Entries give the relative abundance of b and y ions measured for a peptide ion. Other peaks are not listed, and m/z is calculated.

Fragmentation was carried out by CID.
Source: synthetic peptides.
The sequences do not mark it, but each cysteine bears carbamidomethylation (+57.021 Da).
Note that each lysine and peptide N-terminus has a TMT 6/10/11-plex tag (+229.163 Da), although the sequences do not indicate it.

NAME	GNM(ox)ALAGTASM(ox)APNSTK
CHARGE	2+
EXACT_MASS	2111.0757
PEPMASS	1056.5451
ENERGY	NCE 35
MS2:
(376.276) 14 [y1]
(401.235) 4 [b2]
(477.323) 18 [y2]
(548.270) 4 [b3]
(564.355) 11 [y3]
(619.307) 11 [b4]
(655.335) 14 [y11^2+]
(732.391) 29 [b5]
(775.451) 86 [y5]
(803.428) 25 [b6]
(846.488) 36 [y6]
(856.431) 7 [y15^2+]
(860.450) 11 [b7]
(913.453) 4 [y16^2+]
(961.497) 25 [b8]
(993.524) 100 [y7]
(1032.535) 21 [b9]
(1080.556) 11 [y8]
(1119.567) 11 [b10]
(1151.593) 14 [y9]
(1252.641) 7 [y10]
(1266.602) 11 [b11]
(1309.662) 21 [y11]
(1337.639) 18 [b12]
(1380.699) 11 [y12]

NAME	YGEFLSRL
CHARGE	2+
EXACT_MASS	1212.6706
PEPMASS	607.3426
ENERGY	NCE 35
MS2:
(393.234) 20 [b1]
(541.795) 90 [b7^2+]
(579.298) 100 [b3]
(635.388) 60 [y5]
(726.366) 50 [b4]
(821.452) 40 [y7]
(839.450) 60 [b5]
(926.482) 30 [b6]

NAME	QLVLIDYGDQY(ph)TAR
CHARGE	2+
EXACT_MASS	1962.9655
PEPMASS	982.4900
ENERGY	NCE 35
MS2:
(347.204) 2 [y3]
(358.229) 15 [b1]
(471.313) 28 [b2]
(527.206) 2 [y8^2+]
(570.381) 40 [b3]
(584.719) 1 [y9^2+]
(590.233) 3 [y4]
(641.261) 2 [y10^2+]
(683.465) 41 [b4]
(697.803) 3 [y11^2+]
(718.292) 20 [y5]
(747.337) 2 [y12^2+]
(796.549) 35 [b5]
(833.319) 10 [y6]
(890.340) 20 [y7]
(911.576) 100 [b6]
(1053.404) 91 [y8]
(1074.640) 12 [b7]
(1131.661) 10 [b8]
(1168.431) 33 [y9]
(1246.688) 41 [b9]
(1281.515) 21 [y10]
(1374.747) 3 [b10]
(1394.599) 22 [y11]
(1493.667) 14 [y12]
(1606.751) 12 [y13]
(1617.776) 3 [b11]
(1718.824) 2 [b12]
(1789.861) 15 [b13]

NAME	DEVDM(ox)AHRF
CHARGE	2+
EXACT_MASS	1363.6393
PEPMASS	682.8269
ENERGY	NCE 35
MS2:
(322.187) 2 [y2]
(345.197) 21 [b1]
(446.211) 6 [y7^2+]
(459.246) 4 [y3]
(474.240) 21 [b2]
(522.237) 2 [b7^2+]
(530.283) 8 [y4]
(573.308) 12 [b3]
(600.287) 39 [b8^2+]
(677.319) 8 [y5]
(688.335) 100 [b4]
(792.346) 6 [y6]
(835.370) 4 [b5]
(891.414) 11 [y7]
(906.408) 6 [b6]
(1020.457) 15 [y8]
(1043.467) 4 [b7]

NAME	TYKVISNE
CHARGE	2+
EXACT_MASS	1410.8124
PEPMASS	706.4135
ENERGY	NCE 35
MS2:
(262.103) 1 [y2]
(331.218) 7 [b1]
(349.135) 2 [y3]
(459.777) 2 [y6^2+]
(462.219) 20 [y4]
(475.807) 73 [b4^2+]
(494.281) 6 [b2]
(532.349) 89 [b5^2+]
(541.308) 7 [y7^2+]
(561.288) 3 [y5]
(575.865) 47 [b6^2+]
(632.887) 100 [b7^2+]
(851.539) 6 [b3]
(918.546) 8 [y6]
(950.608) 8 [b4]
(1063.692) 8 [b5]
(1081.609) 13 [y7]
(1150.724) 3 [b6]